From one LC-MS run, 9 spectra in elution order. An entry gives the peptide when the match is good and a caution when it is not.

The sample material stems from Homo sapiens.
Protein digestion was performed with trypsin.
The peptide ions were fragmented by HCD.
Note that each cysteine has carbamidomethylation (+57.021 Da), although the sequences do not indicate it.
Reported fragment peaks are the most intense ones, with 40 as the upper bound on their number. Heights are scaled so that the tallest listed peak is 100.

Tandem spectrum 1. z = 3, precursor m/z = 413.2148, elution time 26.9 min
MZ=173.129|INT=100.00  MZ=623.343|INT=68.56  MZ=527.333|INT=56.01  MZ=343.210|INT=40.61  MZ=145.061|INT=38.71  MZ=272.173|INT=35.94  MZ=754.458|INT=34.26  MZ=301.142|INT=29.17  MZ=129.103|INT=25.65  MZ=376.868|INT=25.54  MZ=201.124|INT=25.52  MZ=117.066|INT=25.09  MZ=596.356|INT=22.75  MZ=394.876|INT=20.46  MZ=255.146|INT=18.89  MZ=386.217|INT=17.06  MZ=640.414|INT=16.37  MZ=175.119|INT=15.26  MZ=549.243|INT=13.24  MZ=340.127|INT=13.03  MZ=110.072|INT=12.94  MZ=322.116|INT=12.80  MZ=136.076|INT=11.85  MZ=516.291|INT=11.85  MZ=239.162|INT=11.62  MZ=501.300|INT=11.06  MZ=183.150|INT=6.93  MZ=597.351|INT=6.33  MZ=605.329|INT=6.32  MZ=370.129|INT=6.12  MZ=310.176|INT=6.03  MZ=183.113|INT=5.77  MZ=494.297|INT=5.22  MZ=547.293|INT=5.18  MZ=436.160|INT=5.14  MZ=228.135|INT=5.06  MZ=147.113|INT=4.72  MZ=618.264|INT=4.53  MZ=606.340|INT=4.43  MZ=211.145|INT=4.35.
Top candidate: GSSN(deam)HNLLAAPR (98%)
Elemental formula: C51H84N18O18; Backbone bonds with an ion: 7 of 11; From protein: Conserved oligomeric Golgi complex subunit 7 (COG7, P83436); Protein positions: 557-568
Peak annotations:
MZ=173.129|INT=100.00[?]  MZ=623.343|INT=68.56[?]  MZ=527.333|INT=56.01[y(5)]  MZ=343.210|INT=40.61[y(3)]  MZ=145.061|INT=38.71[b(2)]  MZ=272.173|INT=35.94[y(2)]  MZ=754.458|INT=34.26[y(7)]  MZ=301.142|INT=29.17[?]  MZ=129.103|INT=25.65[?]  MZ=376.868|INT=25.54[?]  MZ=201.124|INT=25.52[?]  MZ=117.066|INT=25.09[a(2)]  MZ=596.356|INT=22.75[?]  MZ=394.876|INT=20.46[?]  MZ=255.146|INT=18.89[y(2)-NH3]  MZ=386.217|INT=17.06[?]  MZ=640.414|INT=16.37[y(6)]  MZ=175.119|INT=15.26[y(1)]  MZ=549.243|INT=13.24[?]  MZ=340.127|INT=13.03[int. SN(deam)H]  MZ=110.072|INT=12.94[immonium H]  MZ=322.116|INT=12.80[int. SN(deam)H-H2O]  MZ=136.076|INT=11.85[?]  MZ=516.291|INT=11.85[?]  MZ=239.162|INT=11.62[?]  MZ=501.300|INT=11.06[?]  MZ=183.150|INT=6.93[?]  MZ=597.351|INT=6.33[?]  MZ=605.329|INT=6.32[?]  MZ=370.129|INT=6.12[?]  MZ=310.176|INT=6.03[?]  MZ=183.113|INT=5.77[?]  MZ=494.297|INT=5.22[?]  MZ=547.293|INT=5.18[y(10)²⁺]  MZ=436.160|INT=5.14[?]  MZ=228.135|INT=5.06[?]  MZ=147.113|INT=4.72[?]  MZ=618.264|INT=4.53[?]  MZ=606.340|INT=4.43[?]  MZ=211.145|INT=4.35[?].

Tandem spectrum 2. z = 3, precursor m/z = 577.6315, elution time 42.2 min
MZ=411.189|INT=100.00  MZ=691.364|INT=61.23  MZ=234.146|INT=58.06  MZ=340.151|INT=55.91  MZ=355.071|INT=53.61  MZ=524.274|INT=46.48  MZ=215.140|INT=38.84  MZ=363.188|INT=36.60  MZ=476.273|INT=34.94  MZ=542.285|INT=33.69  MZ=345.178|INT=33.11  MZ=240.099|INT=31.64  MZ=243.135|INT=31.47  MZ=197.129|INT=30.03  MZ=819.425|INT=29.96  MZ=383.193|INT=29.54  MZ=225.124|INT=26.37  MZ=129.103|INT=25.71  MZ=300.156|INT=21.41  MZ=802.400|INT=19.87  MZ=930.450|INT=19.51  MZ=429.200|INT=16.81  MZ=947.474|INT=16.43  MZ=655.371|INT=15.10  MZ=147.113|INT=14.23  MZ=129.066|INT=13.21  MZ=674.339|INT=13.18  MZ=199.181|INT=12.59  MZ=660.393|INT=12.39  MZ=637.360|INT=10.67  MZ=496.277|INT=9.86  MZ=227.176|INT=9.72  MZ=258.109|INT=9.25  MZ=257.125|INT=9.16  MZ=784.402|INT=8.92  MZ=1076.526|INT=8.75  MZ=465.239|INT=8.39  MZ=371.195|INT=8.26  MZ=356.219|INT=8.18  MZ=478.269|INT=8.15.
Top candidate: ELDALLEQQNTIESK (99%)
Elemental formula: C73H123N19O29; Backbone bonds with an ion: 11 of 14; From protein: Conserved oligomeric Golgi complex subunit 4 (COG4, Q9H9E3); Protein positions: 59-73
Peak annotations:
MZ=411.189|INT=100.00[b(4)-H2O]  MZ=691.364|INT=61.23[y(6)]  MZ=234.146|INT=58.06[y(2)]  MZ=340.151|INT=55.91[b(3)-H2O]  MZ=355.071|INT=53.61[?]  MZ=524.274|INT=46.48[b(5)-H2O]  MZ=215.140|INT=38.84[a(2)]  MZ=363.188|INT=36.60[y(3)]  MZ=476.273|INT=34.94[y(4)]  MZ=542.285|INT=33.69[b(5)]  MZ=345.178|INT=33.11[y(3)-H2O]  MZ=240.099|INT=31.64[int. EQ-H2O]  MZ=243.135|INT=31.47[b(2)]  MZ=197.129|INT=30.03[?]  MZ=819.425|INT=29.96[y(7)]  MZ=383.193|INT=29.54[?]  MZ=225.124|INT=26.37[b(2)-H2O]  MZ=129.103|INT=25.71[y(1)-H2O]  MZ=300.156|INT=21.41[int. LDA]  MZ=802.400|INT=19.87[y(7)-NH3]  MZ=930.450|INT=19.51[y(8)-NH3]  MZ=429.200|INT=16.81[b(4)]  MZ=947.474|INT=16.43[y(8)]  MZ=655.371|INT=15.10[b(6)]  MZ=147.113|INT=14.23[y(1)]  MZ=129.066|INT=13.21[?]  MZ=674.339|INT=13.18[y(6)-NH3]  MZ=199.181|INT=12.59[int. LL-CO]  MZ=660.393|INT=12.39[?]  MZ=637.360|INT=10.67[b(6)-H2O]  MZ=496.277|INT=9.86[?]  MZ=227.176|INT=9.72[int. LL]  MZ=258.109|INT=9.25[int. EQ]  MZ=257.125|INT=9.16[int. QQ]  MZ=784.402|INT=8.92[?]  MZ=1076.526|INT=8.75[y(9)]  MZ=465.239|INT=8.39[y(8)-H2O²⁺]  MZ=371.195|INT=8.26[int. LEQ]  MZ=356.219|INT=8.18[int. LLE]  MZ=478.269|INT=8.15[?].

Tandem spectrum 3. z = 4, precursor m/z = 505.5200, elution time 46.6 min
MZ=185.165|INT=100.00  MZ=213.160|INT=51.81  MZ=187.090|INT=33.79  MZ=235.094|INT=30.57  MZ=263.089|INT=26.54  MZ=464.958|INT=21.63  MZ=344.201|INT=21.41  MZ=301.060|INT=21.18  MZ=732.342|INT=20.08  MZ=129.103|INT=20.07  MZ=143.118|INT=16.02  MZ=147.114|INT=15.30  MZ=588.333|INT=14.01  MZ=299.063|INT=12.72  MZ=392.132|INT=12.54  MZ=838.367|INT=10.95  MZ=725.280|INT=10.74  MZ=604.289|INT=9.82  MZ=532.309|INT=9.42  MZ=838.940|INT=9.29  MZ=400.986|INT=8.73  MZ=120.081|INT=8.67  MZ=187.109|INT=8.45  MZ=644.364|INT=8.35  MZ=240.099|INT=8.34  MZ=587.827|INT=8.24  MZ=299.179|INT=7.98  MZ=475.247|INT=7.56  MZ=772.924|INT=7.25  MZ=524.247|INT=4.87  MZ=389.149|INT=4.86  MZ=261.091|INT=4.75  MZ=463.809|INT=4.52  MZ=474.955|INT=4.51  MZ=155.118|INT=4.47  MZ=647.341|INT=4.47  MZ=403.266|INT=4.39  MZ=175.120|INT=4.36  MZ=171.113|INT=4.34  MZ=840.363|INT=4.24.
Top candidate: LVMMEQIAQSLKDEQKK (99%)
Elemental formula: C86H151N23O28S2; Backbone bonds with an ion: 10 of 16; From protein: Conserved oligomeric Golgi complex subunit 3 (COG3, Q96JB2); Protein positions: 492-508
Peak annotations:
MZ=185.165|INT=100.00[a(2)]  MZ=213.160|INT=51.81[b(2)]  MZ=187.090|INT=33.79[?]  MZ=235.094|INT=30.57[int. MM-CO]  MZ=263.089|INT=26.54[int. MM]  MZ=464.958|INT=21.63[?]  MZ=344.201|INT=21.41[b(3)]  MZ=301.060|INT=21.18[?]  MZ=732.342|INT=20.08[b(6)]  MZ=129.103|INT=20.07[y(1)-H2O]  MZ=143.118|INT=16.02[?]  MZ=147.114|INT=15.30[y(1)]  MZ=588.333|INT=14.01[?]  MZ=299.063|INT=12.72[?]  MZ=392.132|INT=12.54[int. MME]  MZ=838.367|INT=10.95[?]  MZ=725.280|INT=10.74[?]  MZ=604.289|INT=9.82[b(5)]  MZ=532.309|INT=9.42[y(4)]  MZ=838.940|INT=9.29[?]  MZ=400.986|INT=8.73[?]  MZ=120.081|INT=8.67[?]  MZ=187.109|INT=8.45[?]  MZ=644.364|INT=8.35[y(11)²⁺]  MZ=240.099|INT=8.34[?]  MZ=587.827|INT=8.24[y(10)²⁺]  MZ=299.179|INT=7.98[?]  MZ=475.247|INT=7.56[b(4)]  MZ=772.924|INT=7.25[y(13)²⁺]  MZ=524.247|INT=4.87[?]  MZ=389.149|INT=4.86[int. MEQ]  MZ=261.091|INT=4.75[int. ME]  MZ=463.809|INT=4.52[?]  MZ=474.955|INT=4.51[?]  MZ=155.118|INT=4.47[?]  MZ=647.341|INT=4.47[y(5)]  MZ=403.266|INT=4.39[y(3)]  MZ=175.120|INT=4.36[?]  MZ=171.113|INT=4.34[?]  MZ=840.363|INT=4.24[?].

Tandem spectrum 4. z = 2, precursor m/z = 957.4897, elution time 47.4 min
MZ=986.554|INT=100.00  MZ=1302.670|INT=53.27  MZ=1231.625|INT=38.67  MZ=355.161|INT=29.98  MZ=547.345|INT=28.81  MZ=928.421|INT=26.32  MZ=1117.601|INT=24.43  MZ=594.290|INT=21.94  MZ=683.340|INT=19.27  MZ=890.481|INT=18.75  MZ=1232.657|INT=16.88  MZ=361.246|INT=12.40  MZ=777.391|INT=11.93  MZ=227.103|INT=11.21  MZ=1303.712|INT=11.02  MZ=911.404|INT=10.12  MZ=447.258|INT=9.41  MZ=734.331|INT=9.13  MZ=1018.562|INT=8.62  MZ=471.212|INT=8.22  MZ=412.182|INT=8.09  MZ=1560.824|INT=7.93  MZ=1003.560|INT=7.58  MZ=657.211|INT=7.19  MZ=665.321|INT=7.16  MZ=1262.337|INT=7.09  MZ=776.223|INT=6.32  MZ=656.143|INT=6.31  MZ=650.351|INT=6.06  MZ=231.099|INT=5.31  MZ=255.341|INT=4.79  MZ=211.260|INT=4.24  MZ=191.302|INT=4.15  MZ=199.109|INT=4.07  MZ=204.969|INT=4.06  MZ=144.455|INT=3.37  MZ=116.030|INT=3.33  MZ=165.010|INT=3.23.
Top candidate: PEQGSLANMPNLDSVTLK (99%)
Elemental formula: C81H136N22O29S; Backbone bonds with an ion: 9 of 17; From protein: Conserved oligomeric Golgi complex subunit 6 (COG6, Q9Y2V7); Protein positions: 562-579
Peak annotations:
MZ=986.554|INT=100.00[y(9)]  MZ=1302.670|INT=53.27[y(12)]  MZ=1231.625|INT=38.67[y(11)]  MZ=355.161|INT=29.98[b(3)]  MZ=547.345|INT=28.81[y(5)]  MZ=928.421|INT=26.32[b(9)]  MZ=1117.601|INT=24.43[y(10)]  MZ=594.290|INT=21.94[b(6)-H2O]  MZ=683.340|INT=19.27[b(7)]  MZ=890.481|INT=18.75[?]  MZ=1232.657|INT=16.88[?]  MZ=361.246|INT=12.40[y(3)]  MZ=777.391|INT=11.93[?]  MZ=227.103|INT=11.21[b(2)]  MZ=1303.712|INT=11.02[?]  MZ=911.404|INT=10.12[b(9)-NH3]  MZ=447.258|INT=9.41[?]  MZ=734.331|INT=9.13[?]  MZ=1018.562|INT=8.62[?]  MZ=471.212|INT=8.22[?]  MZ=412.182|INT=8.09[b(4)]  MZ=1560.824|INT=7.93[?]  MZ=1003.560|INT=7.58[?]  MZ=657.211|INT=7.19[?]  MZ=665.321|INT=7.16[b(7)-H2O]  MZ=1262.337|INT=7.09[?]  MZ=776.223|INT=6.32[?]  MZ=656.143|INT=6.31[?]  MZ=650.351|INT=6.06[?]  MZ=231.099|INT=5.31[?]  MZ=255.341|INT=4.79[?]  MZ=211.260|INT=4.24[?]  MZ=191.302|INT=4.15[?]  MZ=199.109|INT=4.07[a(2)]  MZ=204.969|INT=4.06[?]  MZ=144.455|INT=3.37[?]  MZ=116.030|INT=3.33[?]  MZ=165.010|INT=3.23[?].

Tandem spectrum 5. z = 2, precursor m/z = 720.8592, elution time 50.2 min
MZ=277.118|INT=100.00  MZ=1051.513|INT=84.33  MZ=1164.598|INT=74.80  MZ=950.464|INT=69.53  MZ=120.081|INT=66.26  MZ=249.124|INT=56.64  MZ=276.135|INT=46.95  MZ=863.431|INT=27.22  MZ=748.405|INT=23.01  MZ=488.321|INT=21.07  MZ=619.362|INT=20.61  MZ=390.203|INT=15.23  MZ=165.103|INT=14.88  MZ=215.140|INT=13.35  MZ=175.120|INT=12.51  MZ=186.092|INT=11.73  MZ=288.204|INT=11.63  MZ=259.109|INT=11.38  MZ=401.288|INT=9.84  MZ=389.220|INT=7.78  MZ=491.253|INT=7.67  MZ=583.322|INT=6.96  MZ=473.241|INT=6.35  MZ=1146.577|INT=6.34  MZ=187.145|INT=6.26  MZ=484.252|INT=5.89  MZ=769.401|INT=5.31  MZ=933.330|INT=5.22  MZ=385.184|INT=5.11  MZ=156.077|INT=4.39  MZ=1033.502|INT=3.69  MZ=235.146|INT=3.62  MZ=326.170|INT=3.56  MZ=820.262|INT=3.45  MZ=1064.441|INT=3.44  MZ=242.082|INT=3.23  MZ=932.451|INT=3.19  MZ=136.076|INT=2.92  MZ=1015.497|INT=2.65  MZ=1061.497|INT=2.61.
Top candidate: FQ(deam)LTSDEMSLLR (99%)
Elemental formula: C62H101N15O22S; Backbone bonds with an ion: 10 of 11; From protein: Conserved oligomeric Golgi complex subunit 6 (COG6, Q9Y2V7); Protein positions: 160-171
Peak annotations:
MZ=277.118|INT=100.00[b(2)]  MZ=1051.513|INT=84.33[y(9)]  MZ=1164.598|INT=74.80[y(10)]  MZ=950.464|INT=69.53[y(8)]  MZ=120.081|INT=66.26[immonium F]  MZ=249.124|INT=56.64[a(2)]  MZ=276.135|INT=46.95[?]  MZ=863.431|INT=27.22[y(7)]  MZ=748.405|INT=23.01[y(6)]  MZ=488.321|INT=21.07[y(4)]  MZ=619.362|INT=20.61[y(5)]  MZ=390.203|INT=15.23[b(3)]  MZ=165.103|INT=14.88[?]  MZ=215.140|INT=13.35[int. LT]  MZ=175.120|INT=12.51[y(1)]  MZ=186.092|INT=11.73[?]  MZ=288.204|INT=11.63[y(2)]  MZ=259.109|INT=11.38[b(2)-H2O]  MZ=401.288|INT=9.84[y(3)]  MZ=389.220|INT=7.78[?]  MZ=491.253|INT=7.67[b(4)]  MZ=583.322|INT=6.96[?]  MZ=473.241|INT=6.35[b(4)-H2O]  MZ=1146.577|INT=6.34[y(10)-H2O]  MZ=187.145|INT=6.26[int. LT-CO]  MZ=484.252|INT=5.89[?]  MZ=769.401|INT=5.31[?]  MZ=933.330|INT=5.22[?]  MZ=385.184|INT=5.11[?]  MZ=156.077|INT=4.39[?]  MZ=1033.502|INT=3.69[y(9)-H2O]  MZ=235.146|INT=3.62[?]  MZ=326.170|INT=3.56[?]  MZ=820.262|INT=3.45[?]  MZ=1064.441|INT=3.44[?]  MZ=242.082|INT=3.23[?]  MZ=932.451|INT=3.19[y(8)-H2O]  MZ=136.076|INT=2.92[?]  MZ=1015.497|INT=2.65[?]  MZ=1061.497|INT=2.61[?].

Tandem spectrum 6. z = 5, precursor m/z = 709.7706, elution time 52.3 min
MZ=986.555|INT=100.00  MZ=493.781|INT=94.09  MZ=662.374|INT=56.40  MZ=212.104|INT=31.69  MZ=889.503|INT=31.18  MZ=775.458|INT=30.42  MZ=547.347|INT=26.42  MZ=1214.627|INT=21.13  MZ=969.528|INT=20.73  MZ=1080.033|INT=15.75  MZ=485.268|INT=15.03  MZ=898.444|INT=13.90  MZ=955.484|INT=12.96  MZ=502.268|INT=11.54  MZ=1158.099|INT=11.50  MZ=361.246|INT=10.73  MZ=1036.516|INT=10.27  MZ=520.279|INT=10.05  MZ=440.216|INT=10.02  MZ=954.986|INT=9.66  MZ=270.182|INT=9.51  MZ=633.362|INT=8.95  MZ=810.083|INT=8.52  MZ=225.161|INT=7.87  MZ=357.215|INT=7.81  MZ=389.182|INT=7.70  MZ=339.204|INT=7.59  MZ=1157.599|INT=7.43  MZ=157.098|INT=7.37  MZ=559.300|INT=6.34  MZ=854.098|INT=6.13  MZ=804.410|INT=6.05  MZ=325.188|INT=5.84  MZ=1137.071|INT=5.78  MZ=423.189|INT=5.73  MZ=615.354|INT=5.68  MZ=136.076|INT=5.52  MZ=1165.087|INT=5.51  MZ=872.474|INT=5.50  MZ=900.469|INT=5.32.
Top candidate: VGLSYIYNTVQQHKPEQGSLANMPNLDSVTLK (90%)
Elemental formula: C156H250N42O50S; Backbone bonds with an ion: 13 of 31; From protein: Conserved oligomeric Golgi complex subunit 6 (COG6, Q9Y2V7); Protein positions: 548-579
Peak annotations:
MZ=986.555|INT=100.00[y(9)]  MZ=493.781|INT=94.09[y(9)²⁺]  MZ=662.374|INT=56.40[y(6)]  MZ=212.104|INT=31.69[int. PN]  MZ=889.503|INT=31.18[y(8)]  MZ=775.458|INT=30.42[y(7)]  MZ=547.347|INT=26.42[y(5)]  MZ=1214.627|INT=21.13[b(22)²⁺]  MZ=969.528|INT=20.73[y(9)-NH3]  MZ=1080.033|INT=15.75[?]  MZ=485.268|INT=15.03[y(9)-NH3²⁺]  MZ=898.444|INT=13.90[?]  MZ=955.484|INT=12.96[?]  MZ=502.268|INT=11.54[b(5)-H2O]  MZ=1158.099|INT=11.50[b(21)²⁺+i]  MZ=361.246|INT=10.73[y(3)]  MZ=1036.516|INT=10.27[?]  MZ=520.279|INT=10.05[b(5)]  MZ=440.216|INT=10.02[int. PNLD]  MZ=954.986|INT=9.66[?]  MZ=270.182|INT=9.51[b(3)]  MZ=633.362|INT=8.95[b(6)]  MZ=810.083|INT=8.52[b(22)³⁺]  MZ=225.161|INT=7.87[?]  MZ=357.215|INT=7.81[b(4)]  MZ=389.182|INT=7.70[?]  MZ=339.204|INT=7.59[b(4)-H2O]  MZ=1157.599|INT=7.43[b(21)²⁺]  MZ=157.098|INT=7.37[b(2)]  MZ=559.300|INT=6.34[y(10)²⁺]  MZ=854.098|INT=6.13[?]  MZ=804.410|INT=6.05[?]  MZ=325.188|INT=5.84[int. PNL]  MZ=1137.071|INT=5.78[?]  MZ=423.189|INT=5.73[?]  MZ=615.354|INT=5.68[b(6)-H2O]  MZ=136.076|INT=5.52[immonium Y]  MZ=1165.087|INT=5.51[?]  MZ=872.474|INT=5.50[y(8)-NH3]  MZ=900.469|INT=5.32[?].

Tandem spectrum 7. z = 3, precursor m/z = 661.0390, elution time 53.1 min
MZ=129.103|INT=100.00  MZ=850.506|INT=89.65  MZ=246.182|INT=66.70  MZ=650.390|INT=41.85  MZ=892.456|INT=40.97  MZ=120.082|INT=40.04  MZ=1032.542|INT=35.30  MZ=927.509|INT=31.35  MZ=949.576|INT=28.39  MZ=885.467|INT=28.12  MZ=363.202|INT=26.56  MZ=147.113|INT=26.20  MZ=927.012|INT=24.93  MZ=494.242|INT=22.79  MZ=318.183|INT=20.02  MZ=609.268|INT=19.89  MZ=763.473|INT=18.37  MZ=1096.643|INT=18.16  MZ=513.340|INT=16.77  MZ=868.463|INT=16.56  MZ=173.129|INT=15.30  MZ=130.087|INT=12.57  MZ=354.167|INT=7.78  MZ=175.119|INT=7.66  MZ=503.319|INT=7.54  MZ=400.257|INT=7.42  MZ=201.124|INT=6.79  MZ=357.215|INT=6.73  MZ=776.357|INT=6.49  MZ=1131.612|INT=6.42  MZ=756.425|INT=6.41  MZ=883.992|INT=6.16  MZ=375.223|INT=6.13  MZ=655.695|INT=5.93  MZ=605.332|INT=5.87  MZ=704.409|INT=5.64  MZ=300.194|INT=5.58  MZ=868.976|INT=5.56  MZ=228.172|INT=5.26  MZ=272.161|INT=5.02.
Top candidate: KSLAINEEFVSIFKEVK (99%)
Elemental formula: C92H149N21O27; Backbone bonds with an ion: 13 of 16; From protein: Conserved oligomeric Golgi complex subunit 6 (COG6, Q9Y2V7); Protein positions: 82-98
Peak annotations:
MZ=129.103|INT=100.00[y(1)-H2O]  MZ=850.506|INT=89.65[y(7)]  MZ=246.182|INT=66.70[y(2)]  MZ=650.390|INT=41.85[y(5)]  MZ=892.456|INT=40.97[?]  MZ=120.082|INT=40.04[immonium F]  MZ=1032.542|INT=35.30[b(9)]  MZ=927.509|INT=31.35[y(16)²⁺+i]  MZ=949.576|INT=28.39[y(8)]  MZ=885.467|INT=28.12[b(8)]  MZ=363.202|INT=26.56[?]  MZ=147.113|INT=26.20[y(1)]  MZ=927.012|INT=24.93[y(16)²⁺]  MZ=494.242|INT=22.79[?]  MZ=318.183|INT=20.02[?]  MZ=609.268|INT=19.89[?]  MZ=763.473|INT=18.37[y(6)]  MZ=1096.643|INT=18.16[y(9)]  MZ=513.340|INT=16.77[b(5)]  MZ=868.463|INT=16.56[b(15)²⁺]  MZ=173.129|INT=15.30[int. SL-CO]  MZ=130.087|INT=12.57[y(1)-NH3]  MZ=354.167|INT=7.78[?]  MZ=175.119|INT=7.66[?]  MZ=503.319|INT=7.54[y(4)]  MZ=400.257|INT=7.42[b(4)]  MZ=201.124|INT=6.79[int. SL]  MZ=357.215|INT=6.73[y(3)-H2O]  MZ=776.357|INT=6.49[?]  MZ=1131.612|INT=6.42[b(10)]  MZ=756.425|INT=6.41[b(7)]  MZ=883.992|INT=6.16[?]  MZ=375.223|INT=6.13[y(3)]  MZ=655.695|INT=5.93[?]  MZ=605.332|INT=5.87[?]  MZ=704.409|INT=5.64[?]  MZ=300.194|INT=5.58[int. VSI]  MZ=868.976|INT=5.56[?]  MZ=228.172|INT=5.26[y(2)-H2O]  MZ=272.161|INT=5.02[int. SLA].

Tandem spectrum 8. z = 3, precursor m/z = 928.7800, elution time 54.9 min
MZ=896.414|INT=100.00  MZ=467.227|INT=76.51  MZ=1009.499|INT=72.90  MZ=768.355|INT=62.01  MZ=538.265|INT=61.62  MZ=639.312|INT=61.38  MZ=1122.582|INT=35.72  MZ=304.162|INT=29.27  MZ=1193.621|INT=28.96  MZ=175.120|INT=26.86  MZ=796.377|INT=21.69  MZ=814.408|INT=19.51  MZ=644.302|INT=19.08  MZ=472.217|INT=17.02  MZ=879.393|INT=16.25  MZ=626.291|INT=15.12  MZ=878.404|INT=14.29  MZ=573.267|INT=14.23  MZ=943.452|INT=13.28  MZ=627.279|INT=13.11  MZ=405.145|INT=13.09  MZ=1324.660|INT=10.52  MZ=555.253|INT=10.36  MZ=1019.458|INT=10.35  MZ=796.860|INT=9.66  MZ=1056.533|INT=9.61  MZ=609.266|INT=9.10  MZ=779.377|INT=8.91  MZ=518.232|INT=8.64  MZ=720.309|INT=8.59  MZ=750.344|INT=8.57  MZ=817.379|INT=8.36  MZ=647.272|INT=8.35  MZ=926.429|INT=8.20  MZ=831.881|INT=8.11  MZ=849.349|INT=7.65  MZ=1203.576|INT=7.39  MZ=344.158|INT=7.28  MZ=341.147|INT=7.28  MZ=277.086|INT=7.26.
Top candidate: TNQQTAGLEIM(ox)EQMALLQETAYER (95%)
Elemental formula: C116H190N32O43S2; Backbone bonds with an ion: 19 of 23; From protein: Conserved oligomeric Golgi complex subunit 6 (COG6, Q9Y2V7); Protein positions: 202-225
Peak annotations:
MZ=896.414|INT=100.00[y(7)]  MZ=467.227|INT=76.51[y(3)]  MZ=1009.499|INT=72.90[y(8)]  MZ=768.355|INT=62.01[y(6)]  MZ=538.265|INT=61.62[y(4)]  MZ=639.312|INT=61.38[y(5)]  MZ=1122.582|INT=35.72[y(9)]  MZ=304.162|INT=29.27[y(2)]  MZ=1193.621|INT=28.96[y(10)]  MZ=175.120|INT=26.86[y(1)]  MZ=796.377|INT=21.69[?]  MZ=814.408|INT=19.51[b(8)]  MZ=644.302|INT=19.08[b(6)]  MZ=472.217|INT=17.02[b(4)]  MZ=879.393|INT=16.25[y(7)-NH3]  MZ=626.291|INT=15.12[b(6)-H2O]  MZ=878.404|INT=14.29[y(7)-H2O]  MZ=573.267|INT=14.23[b(5)]  MZ=943.452|INT=13.28[b(9)]  MZ=627.279|INT=13.11[b(6)-NH3]  MZ=405.145|INT=13.09[int. M(ox)EQ]  MZ=1324.660|INT=10.52[y(11)]  MZ=555.253|INT=10.36[b(5)-H2O]  MZ=1019.458|INT=10.35[?]  MZ=796.860|INT=9.66[?]  MZ=1056.533|INT=9.61[b(10)]  MZ=609.266|INT=9.10[?]  MZ=779.377|INT=8.91[?]  MZ=518.232|INT=8.64[int. IM(ox)EQ]  MZ=720.309|INT=8.59[?]  MZ=750.344|INT=8.57[y(6)-H2O]  MZ=817.379|INT=8.36[?]  MZ=647.272|INT=8.35[?]  MZ=926.429|INT=8.20[b(9)-NH3]  MZ=831.881|INT=8.11[?]  MZ=849.349|INT=7.65[?]  MZ=1203.576|INT=7.39[b(11)]  MZ=344.158|INT=7.28[b(3)]  MZ=341.147|INT=7.28[?]  MZ=277.086|INT=7.26[int. M(ox)E].

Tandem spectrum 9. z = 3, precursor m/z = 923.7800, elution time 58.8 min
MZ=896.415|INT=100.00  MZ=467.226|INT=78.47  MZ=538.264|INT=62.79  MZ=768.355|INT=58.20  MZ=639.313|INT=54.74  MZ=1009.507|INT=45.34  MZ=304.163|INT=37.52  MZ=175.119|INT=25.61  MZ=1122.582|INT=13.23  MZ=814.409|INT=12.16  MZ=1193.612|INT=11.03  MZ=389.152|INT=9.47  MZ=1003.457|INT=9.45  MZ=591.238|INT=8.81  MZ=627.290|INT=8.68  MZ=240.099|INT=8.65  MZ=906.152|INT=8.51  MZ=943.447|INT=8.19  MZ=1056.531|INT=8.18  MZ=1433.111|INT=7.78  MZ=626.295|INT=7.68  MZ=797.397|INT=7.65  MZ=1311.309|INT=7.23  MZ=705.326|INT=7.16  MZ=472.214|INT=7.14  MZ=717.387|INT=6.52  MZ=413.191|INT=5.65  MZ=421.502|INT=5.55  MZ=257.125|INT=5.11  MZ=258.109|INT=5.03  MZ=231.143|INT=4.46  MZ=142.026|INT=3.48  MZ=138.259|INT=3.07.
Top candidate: TNQQTAGLEIMEQMALLQETAYER via the M+1 peak (80%); or TNQQTAGLEIMEQ(deam)MALLQETAYER (10%)
A deamidated peptide is hard to tell from a heavier isotope of the unmodified one.
From protein: Conserved oligomeric Golgi complex subunit 6 (COG6, Q9Y2V7); Protein positions: 202-225
Peak annotations (first sequence):
MZ=896.415|INT=100.00[y(7)]  MZ=467.226|INT=78.47[y(3)]  MZ=538.264|INT=62.79[y(4)]  MZ=768.355|INT=58.20[y(6)]  MZ=639.313|INT=54.74[y(5)]  MZ=1009.507|INT=45.34[y(8)]  MZ=304.163|INT=37.52[y(2)]  MZ=175.119|INT=25.61[y(1)]  MZ=1122.582|INT=13.23[y(9)]  MZ=814.409|INT=12.16[b(8)]  MZ=1193.612|INT=11.03[y(10)]  MZ=389.152|INT=9.47[int. MEQ]  MZ=1003.457|INT=9.45[?]  MZ=591.238|INT=8.81[?]  MZ=627.290|INT=8.68[?]  MZ=240.099|INT=8.65[int. EQ-H2O]  MZ=906.152|INT=8.51[?]  MZ=943.447|INT=8.19[b(9)]  MZ=1056.531|INT=8.18[b(10)]  MZ=1433.111|INT=7.78[?]  MZ=626.295|INT=7.68[b(6)-H2O]  MZ=797.397|INT=7.65[?]  MZ=1311.309|INT=7.23[?]  MZ=705.326|INT=7.16[?]  MZ=472.214|INT=7.14[b(4)]  MZ=717.387|INT=6.52[?]  MZ=413.191|INT=5.65[?]  MZ=421.502|INT=5.55[?]  MZ=257.125|INT=5.11[int. QQ]  MZ=258.109|INT=5.03[int. EQ]  MZ=231.143|INT=4.46[?]  MZ=142.026|INT=3.48[?]  MZ=138.259|INT=3.07[?].